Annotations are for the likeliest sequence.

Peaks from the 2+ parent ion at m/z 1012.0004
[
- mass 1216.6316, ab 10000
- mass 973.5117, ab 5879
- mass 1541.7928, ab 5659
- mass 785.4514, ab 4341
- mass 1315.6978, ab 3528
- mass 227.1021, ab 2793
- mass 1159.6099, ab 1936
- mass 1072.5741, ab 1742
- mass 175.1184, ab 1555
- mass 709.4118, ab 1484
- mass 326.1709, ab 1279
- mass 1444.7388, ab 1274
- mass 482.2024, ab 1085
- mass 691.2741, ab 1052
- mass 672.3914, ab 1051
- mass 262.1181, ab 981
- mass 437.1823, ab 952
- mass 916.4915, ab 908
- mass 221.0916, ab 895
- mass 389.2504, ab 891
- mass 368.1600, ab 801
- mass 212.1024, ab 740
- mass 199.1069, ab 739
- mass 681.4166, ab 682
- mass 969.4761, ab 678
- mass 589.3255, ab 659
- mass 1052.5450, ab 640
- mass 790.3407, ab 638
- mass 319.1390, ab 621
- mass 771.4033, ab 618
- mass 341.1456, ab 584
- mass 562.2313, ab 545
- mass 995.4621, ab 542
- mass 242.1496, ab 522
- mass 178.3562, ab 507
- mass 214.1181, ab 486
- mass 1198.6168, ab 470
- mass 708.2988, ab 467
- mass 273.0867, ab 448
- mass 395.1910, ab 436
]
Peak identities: 175.12: y1+, 199.11: int(PE-CO), 212.10: int(NP), 221.09: b2+, 227.10: int(PE), 262.12: int(FN), 319.14: int(GFN), 326.17: int(PEV), 341.15: int(NPE), 368.16: b3+, 389.25: y3+, 482.20: b4+, 562.23: b5-NH3+, 589.33: y5+, 691.27: b6-NH3+, 708.30: b6+, 771.40: y15++, 785.45: y7+, 790.34: b7-NH3+, 916.49: y8+, 973.51: y9+, 1072.57: y10+, 1159.61: y11+, 1198.62: y12-H2O+, 1216.63: y12+, 1315.70: y13+, 1444.74: y14+, 1541.79: y15+
Rank 1: YGFNPEVGSVGMPVAETIR
How sure: very high, 99%
Error: -0.9 ppm | Share of listed intensity explained: 86% | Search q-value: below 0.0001 | Neutral mass: 2021.986 Da | Order not shown by the fragments: Y1-G2, P13-V14, A15-E16, T17-I18

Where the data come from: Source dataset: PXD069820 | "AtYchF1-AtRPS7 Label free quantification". Sample from Arabidopsis thaliana. Conditions of this sample: material: whole seedlings; time: 11 days old. The enzyme used for digestion was trypsin. The peptide ions were fragmented by HCD; the mass spectrometer was Orbitrap Fusion Lumos.